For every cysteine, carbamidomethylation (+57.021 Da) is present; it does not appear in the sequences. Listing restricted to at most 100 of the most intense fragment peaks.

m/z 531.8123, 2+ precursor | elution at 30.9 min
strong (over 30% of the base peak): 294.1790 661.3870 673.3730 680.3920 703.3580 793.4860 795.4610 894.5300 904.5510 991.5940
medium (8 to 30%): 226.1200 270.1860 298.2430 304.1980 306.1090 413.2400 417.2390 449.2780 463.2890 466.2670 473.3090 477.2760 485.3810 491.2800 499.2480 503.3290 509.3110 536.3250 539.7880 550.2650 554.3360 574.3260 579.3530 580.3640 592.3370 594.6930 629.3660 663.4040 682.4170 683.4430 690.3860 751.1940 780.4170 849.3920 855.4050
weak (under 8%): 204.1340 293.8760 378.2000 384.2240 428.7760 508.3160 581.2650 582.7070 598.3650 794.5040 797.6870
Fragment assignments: y2 +GK (204.1340), y4 +YV (466.2670), y5 +L (579.3530), y6 +T (680.3920), y7 +L (793.4860), y8 +T (894.5300), y9 +P (991.5940), internal TLY (378.2000), internal PTLT (413.2400)
Assignment: APTLTLYVGK (confidence 0.99)
Calculated monoisotopic mass: 1061.6121 Da
Mass error: -1.9 ppm
Cleavages seen: 7 of 9
Precursor neutral mass: 1061.610 Da

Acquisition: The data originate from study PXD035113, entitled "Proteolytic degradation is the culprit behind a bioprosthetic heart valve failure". Sample: Homo sapiens. Enzymatic digestion was performed using trypsin. The measurements were made on maXis.